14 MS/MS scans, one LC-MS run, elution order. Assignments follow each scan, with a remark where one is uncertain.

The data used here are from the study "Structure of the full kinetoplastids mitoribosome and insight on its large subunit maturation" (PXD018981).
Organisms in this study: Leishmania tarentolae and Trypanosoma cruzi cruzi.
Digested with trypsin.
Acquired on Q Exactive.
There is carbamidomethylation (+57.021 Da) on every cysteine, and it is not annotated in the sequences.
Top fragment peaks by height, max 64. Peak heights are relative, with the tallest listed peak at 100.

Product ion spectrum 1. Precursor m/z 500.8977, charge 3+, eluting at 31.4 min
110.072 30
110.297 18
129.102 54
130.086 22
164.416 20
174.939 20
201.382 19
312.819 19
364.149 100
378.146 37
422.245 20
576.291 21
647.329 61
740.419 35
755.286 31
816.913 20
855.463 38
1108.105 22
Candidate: CDREGHVALQCR [90%]
Molecular formula: C58H97N23O20S2
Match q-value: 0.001
Matched peaks: 647.329 = y5; 378.146 = b6^2; 755.286 = b6; 110.072 = immonium H; 576.291 = y4

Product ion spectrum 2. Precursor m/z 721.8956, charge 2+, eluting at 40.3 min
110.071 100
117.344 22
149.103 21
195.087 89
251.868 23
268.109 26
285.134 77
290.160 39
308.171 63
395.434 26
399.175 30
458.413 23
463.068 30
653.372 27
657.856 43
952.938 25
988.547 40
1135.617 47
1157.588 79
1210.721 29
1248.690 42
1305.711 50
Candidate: HGIFSNEKNIRK [90%]
Molecular formula: C63H103N21O18
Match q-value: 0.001
Matched peaks: 110.071 = immonium H; 195.087 = b2; 308.171 = b3; 1305.711 = y11; 1135.617 = y9; 1248.690 = y10; 988.547 = y8; 290.160 = b3-H2O; 653.372 = y11^2

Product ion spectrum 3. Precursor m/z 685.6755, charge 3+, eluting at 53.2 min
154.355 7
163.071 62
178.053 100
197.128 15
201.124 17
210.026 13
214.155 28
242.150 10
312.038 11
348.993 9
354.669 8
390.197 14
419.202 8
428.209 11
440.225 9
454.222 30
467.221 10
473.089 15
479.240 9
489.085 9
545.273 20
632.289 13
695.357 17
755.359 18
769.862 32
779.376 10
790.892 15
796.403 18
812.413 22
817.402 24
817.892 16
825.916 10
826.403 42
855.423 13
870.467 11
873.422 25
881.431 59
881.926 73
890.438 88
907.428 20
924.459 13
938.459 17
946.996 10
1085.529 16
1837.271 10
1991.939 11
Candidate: QIKGTEDTPDNRPQAQISG [90%]
Molecular formula: C84H139N27O33
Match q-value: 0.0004
Matched peaks: 890.438 = b16^2; 881.926 = b16-NH3^2; 163.071 = y2; 881.431 = b16-H2O^2; 826.403 = b15^2; 214.155 = a2; 873.422 = b8; 817.402 = b15-H2O^2; 907.428 = y17^2; 755.359 = b7-NH3; 938.459 = b17-NH3^2; 201.124 = int(IS); 1085.529 = b10; 817.892 = b15-NH3^2; 790.892 = b14^2; 855.423 = b8-H2O; 428.209 = b8-H2O^2; 242.150 = b2

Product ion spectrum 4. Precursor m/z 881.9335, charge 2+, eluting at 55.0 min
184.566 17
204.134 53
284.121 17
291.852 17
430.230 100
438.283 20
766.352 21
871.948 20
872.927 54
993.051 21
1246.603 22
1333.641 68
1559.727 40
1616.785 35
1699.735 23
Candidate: APIRPFESSSSSSPEGK [90%]
Molecular formula: C75H119N21O28
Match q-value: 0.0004
Matched peaks: 430.230 = y4; 1333.641 = b13; 872.927 = prec-H2O^2; 204.134 = y2; 1559.727 = b15; 1616.785 = b16; 1246.603 = b12; 438.283 = b4

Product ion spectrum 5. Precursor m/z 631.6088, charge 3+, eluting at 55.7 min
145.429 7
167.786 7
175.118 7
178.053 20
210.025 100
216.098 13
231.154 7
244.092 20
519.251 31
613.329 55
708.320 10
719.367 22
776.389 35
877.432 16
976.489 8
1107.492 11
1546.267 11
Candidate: NESEPTQDDTGSLSQER [90%]
Molecular formula: C73H117N23O36
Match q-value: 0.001
Matched peaks: 776.389 = y7; 519.251 = y4; 719.367 = y6; 244.092 = b2; 877.432 = y8; 216.098 = a2; 1107.492 = y10; 708.320 = y13-H2O^2; 175.118 = y1

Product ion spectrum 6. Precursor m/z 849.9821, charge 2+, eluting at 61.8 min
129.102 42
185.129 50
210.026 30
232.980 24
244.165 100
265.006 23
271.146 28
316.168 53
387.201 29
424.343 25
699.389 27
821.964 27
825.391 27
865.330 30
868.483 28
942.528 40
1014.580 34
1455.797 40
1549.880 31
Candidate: IAMLASVAGKDAAQKPK [90%]
Molecular formula: C74H131N21O22S
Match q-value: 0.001
Matched peaks: 244.165 = y2; 316.168 = b3; 185.129 = b2; 129.102 = y1-H2O; 1455.797 = b15; 868.483 = y8-NH3

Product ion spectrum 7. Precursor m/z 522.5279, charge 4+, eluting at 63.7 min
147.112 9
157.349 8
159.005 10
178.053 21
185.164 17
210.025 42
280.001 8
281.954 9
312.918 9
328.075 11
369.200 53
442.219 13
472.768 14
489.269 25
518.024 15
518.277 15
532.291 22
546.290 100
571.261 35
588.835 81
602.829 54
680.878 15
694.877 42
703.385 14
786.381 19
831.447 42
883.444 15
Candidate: RQLRPYYNLPSKSDHGR [90%]
Molecular formula: C91H143N31O26
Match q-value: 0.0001
Matched peaks: 546.290 = b8^2; 602.829 = b9^2; 369.200 = y3; 694.877 = b11^2; 571.261 = y5; 489.269 = b7^2; 786.381 = y7; 883.444 = y8; 518.277 = prec-NH3^4; 518.024 = prec-H2O^4; 442.219 = y8^2

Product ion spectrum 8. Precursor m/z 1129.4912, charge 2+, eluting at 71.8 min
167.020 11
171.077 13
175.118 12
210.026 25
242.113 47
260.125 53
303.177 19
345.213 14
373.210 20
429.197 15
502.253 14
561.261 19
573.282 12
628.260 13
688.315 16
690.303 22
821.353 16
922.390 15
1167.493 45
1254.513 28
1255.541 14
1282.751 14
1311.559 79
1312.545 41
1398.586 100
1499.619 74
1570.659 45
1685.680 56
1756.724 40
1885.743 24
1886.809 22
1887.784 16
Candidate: TSAIEADATSGSGSTTMEEEQR [99%]
Molecular formula: C87H144N26O42S
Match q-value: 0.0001
Matched peaks: 1398.586 = y13; 1311.559 = y12; 1499.619 = y14; 1685.680 = y16; 260.125 = b3; 242.113 = b3-H2O; 1570.659 = y15; 1167.493 = y10; 1756.724 = y17; 1254.513 = y11; 1885.743 = y18; 690.303 = y5; 373.210 = b4; 561.261 = y4; 303.177 = y2; 688.315 = b7; 821.353 = y6; 922.390 = y7; 429.197 = int(IEAD); 502.253 = b5; 345.213 = a4; 171.077 = b2-H2O; 175.118 = y1; 573.282 = b6

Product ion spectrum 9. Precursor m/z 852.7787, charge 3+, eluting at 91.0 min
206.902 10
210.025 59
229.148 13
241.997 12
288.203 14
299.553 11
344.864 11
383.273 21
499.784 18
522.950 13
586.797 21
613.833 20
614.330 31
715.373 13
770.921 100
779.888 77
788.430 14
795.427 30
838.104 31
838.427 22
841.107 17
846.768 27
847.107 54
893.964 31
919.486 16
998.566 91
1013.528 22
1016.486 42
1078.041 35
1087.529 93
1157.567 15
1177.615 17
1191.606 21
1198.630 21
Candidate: LLRGGGSEMDRSVAEPIGTVEQVR [90%]
Molecular formula: C106H182N34O37S
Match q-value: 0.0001
Matched peaks: 770.921 = y14^2; 1087.529 = y21^2; 998.566 = y9; 779.888 = b15^2; 847.107 = prec-NH3^3; 1016.486 = b10; 1078.041 = b21^2; 893.964 = y16^2; 846.768 = prec-H2O^3; 1013.528 = b20^2; 383.273 = b3; 586.797 = b11^2; 1198.630 = y11; 1191.606 = b23^2; 499.784 = y9^2; 788.430 = y7; 715.373 = b14^2

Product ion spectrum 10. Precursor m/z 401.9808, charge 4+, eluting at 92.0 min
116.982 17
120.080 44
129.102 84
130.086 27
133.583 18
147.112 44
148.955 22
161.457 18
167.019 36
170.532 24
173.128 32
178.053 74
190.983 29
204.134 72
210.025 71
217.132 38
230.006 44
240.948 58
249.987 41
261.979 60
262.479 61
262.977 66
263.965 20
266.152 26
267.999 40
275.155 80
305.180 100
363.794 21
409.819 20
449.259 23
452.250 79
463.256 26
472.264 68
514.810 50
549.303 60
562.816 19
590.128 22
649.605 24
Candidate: LDRKTLESLPFTGK [90%]
Molecular formula: C72H121N19O22
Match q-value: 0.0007
Matched peaks: 305.180 = y3; 129.102 = y1-H2O; 275.155 = y5^2; 452.250 = y4; 204.134 = y2; 472.264 = b8^2; 549.303 = y5; 147.112 = y1; 120.080 = immonium F; 130.086 = y1-NH3; 266.152 = y5-H2O^2; 463.256 = b8-H2O^2

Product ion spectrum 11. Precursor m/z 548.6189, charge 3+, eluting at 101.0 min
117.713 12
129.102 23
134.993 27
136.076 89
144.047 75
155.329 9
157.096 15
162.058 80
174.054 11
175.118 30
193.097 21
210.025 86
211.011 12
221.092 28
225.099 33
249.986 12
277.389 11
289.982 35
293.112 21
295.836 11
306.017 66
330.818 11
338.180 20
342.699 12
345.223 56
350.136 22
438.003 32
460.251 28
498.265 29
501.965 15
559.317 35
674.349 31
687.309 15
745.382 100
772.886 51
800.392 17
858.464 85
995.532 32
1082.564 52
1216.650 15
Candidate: VGYELSHIADVDVAR [99%]
Molecular formula: C72H114N20O24
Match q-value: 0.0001
Matched peaks: 745.382 = y7; 136.076 = immonium Y; 858.464 = y8; 345.223 = y3; 1082.564 = y10; 772.886 = y14^2; 559.317 = y5; 225.099 = int(SH); 995.532 = y9; 674.349 = y6; 175.118 = y1; 498.265 = y9^2; 221.092 = int(GY); 460.251 = y4; 129.102 = a2; 350.136 = int(GYE); 193.097 = int(GY-CO); 293.112 = int(YE); 338.180 = int(LSH); 157.096 = b2

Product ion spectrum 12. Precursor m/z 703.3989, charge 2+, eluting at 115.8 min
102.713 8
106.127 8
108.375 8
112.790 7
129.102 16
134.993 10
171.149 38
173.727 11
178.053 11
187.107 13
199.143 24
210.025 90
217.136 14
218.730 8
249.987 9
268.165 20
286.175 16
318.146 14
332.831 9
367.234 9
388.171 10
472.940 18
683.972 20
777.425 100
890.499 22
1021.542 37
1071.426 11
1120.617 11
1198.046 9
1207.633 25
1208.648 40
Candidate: VVSVMLPAVYTAR [90%]
Molecular formula: C64H108N16O17S
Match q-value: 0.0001
Matched peaks: 777.425 = y7; 171.149 = a2; 1021.542 = y9; 1207.633 = y11; 199.143 = b2; 890.499 = y8; 268.165 = b3-H2O; 286.175 = b3; 318.146 = int(SVM); 187.107 = int(VS); 1120.617 = y10; 367.234 = b4-H2O

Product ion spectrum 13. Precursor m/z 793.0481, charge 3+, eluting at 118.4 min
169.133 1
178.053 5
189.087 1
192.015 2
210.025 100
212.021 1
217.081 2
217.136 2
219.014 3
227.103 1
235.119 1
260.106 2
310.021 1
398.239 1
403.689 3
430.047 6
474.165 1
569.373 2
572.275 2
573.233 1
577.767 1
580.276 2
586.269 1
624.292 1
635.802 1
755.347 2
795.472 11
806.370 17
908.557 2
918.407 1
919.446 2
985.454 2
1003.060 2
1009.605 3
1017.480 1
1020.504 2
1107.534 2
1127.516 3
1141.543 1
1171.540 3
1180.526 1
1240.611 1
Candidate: MQLNHPYTWVSTLPESCVSK [90%]
Molecular formula: C105H161N27O32S2
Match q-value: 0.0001
Matched peaks: 806.370 = y7; 1171.540 = b9; 403.689 = y7^2; 1107.534 = y10; 580.276 = y5; 919.446 = y8; 260.106 = b2; 985.454 = b8; 1020.504 = y9; 586.269 = b9^2; 635.802 = b10^2; 624.292 = b5

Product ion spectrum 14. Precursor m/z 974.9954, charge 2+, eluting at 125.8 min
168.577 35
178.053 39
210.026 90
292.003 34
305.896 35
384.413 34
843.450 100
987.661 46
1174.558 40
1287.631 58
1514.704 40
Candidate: SSLFNLLSEDPTMPNRK [60%] / other [40%]
Matched peaks: 843.450 = y7; 1287.631 = y11; 1514.704 = b14-H2O; 1174.558 = y10